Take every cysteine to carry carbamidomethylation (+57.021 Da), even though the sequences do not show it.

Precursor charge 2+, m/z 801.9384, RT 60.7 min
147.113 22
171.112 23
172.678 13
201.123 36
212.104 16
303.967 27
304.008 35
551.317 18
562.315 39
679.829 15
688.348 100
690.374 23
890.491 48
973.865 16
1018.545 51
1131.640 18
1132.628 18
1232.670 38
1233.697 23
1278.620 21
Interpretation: VAAETLQSLQGSTGLK
ID confidence: near certain
PTMs: none
Elemental formula: C68H119N19O25
Calculated mass: 1601.8625 Da
Precursor mass error: -0.1 ppm
Share of listed intensity explained: 50%
Bond coverage: 8 of 15
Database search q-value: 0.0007
Ions assigned: [(147.113, "y1+"), (171.112, "b2+"), (201.123, "int. SL"), (562.315, "y6+"), (690.374, "y7+"), (890.491, "y9+"), (1018.545, "y10+"), (1131.640, "y11+"), (1232.670, "y12+")]

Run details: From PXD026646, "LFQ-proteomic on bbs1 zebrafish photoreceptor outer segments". The sample originates from Danio rerio. Sample conditions: material: photoreceptor outer segments (retina); genotype: wild type sibling; time: adult, 5 months; extract: sucrose gradient enriched outer segments. The peptides result from digestion with trypsin. Acquired on Q Exactive HF with HCD.